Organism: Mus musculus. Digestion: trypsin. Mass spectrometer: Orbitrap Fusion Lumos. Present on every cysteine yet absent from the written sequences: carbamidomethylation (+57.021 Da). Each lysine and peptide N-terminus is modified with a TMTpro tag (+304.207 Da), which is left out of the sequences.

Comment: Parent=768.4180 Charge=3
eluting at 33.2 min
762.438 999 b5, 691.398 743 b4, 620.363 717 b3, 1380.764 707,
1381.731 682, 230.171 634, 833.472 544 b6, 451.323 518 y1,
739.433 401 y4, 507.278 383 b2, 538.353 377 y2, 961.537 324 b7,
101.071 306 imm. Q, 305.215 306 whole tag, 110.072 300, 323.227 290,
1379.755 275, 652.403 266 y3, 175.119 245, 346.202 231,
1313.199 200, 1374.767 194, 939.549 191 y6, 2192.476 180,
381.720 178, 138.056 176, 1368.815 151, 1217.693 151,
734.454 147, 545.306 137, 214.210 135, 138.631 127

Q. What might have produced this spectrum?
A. SDIAAAQQSGMSLSNSK
Certainty: 0.90

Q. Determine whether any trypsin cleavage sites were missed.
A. Missed sites: 0.

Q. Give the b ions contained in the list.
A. b2, b3, b4, b5, b6 and b7.

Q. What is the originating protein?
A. Septin 8 (Septin8, B1AQZ0), residues 431 to 447.

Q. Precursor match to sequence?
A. Theoretical m/z = 768.4101, thus error = +10.3 ppm.